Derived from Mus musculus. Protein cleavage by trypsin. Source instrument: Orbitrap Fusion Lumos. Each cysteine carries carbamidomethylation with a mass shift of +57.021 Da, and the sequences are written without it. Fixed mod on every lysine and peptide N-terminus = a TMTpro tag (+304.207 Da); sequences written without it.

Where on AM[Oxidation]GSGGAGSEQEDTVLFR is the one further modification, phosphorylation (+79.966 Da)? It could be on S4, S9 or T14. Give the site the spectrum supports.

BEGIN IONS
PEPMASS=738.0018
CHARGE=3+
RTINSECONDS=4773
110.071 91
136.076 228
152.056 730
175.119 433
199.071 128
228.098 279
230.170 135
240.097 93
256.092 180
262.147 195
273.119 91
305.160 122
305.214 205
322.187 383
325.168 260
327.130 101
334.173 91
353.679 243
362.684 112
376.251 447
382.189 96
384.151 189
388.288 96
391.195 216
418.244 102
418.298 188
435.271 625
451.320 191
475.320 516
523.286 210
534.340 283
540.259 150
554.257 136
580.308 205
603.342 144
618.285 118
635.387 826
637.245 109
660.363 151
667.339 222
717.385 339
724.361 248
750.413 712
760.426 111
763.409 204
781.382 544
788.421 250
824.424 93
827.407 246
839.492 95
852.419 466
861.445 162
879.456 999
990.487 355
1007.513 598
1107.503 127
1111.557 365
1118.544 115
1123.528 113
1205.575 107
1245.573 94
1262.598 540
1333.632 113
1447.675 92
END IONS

The ion evidence from b_5 at 724.361, b_6 at 781.382 and b_7 at 852.419 matches a modified S9 and not a modification on S4. A fit to y_5 at 635.387, y_6 at 750.413 and y_7 at 879.456 is obtained with S9 and not with T14. The peptide is AM[Oxidation]GSGGAGS[Phospho]EQEDTVLFR, with the modification on S9.

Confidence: near certain
Assigned peaks: 175.12 [y_1], 273.12 [internal-SGGA], 305.16 [y_2-NH3], 305.21 [tag ion], 322.19 [y_2], 376.25 [b_1], 418.24 [y_3-NH3], 435.27 [y_3], 523.29 [b_2], 534.34 [y_4], 580.31 [b_3], 603.34 [b_4-CH4SO], 635.39 [y_5], 660.36 [b_5-CH4SO], 667.34 [b_4], 717.39 [b_6-CH4SO], 724.36 [b_5], 750.41 [y_6], 781.38 [b_6], 788.42 [b_7-CH4SO], 824.42 [a_7], 852.42 [b_7], 861.45 [y_7-H2O], 879.46 [y_7], 990.49 [y_8-NH3], 1007.51 [y_8], 1107.50 [b_10-H3PO4], 1118.54 [y_9-H2O], 1205.58 [y_10-H3PO4], 1262.60 [y_11-H3PO4], 1333.63 [y_12-H3PO4], 1447.68 [y_14-H3PO4]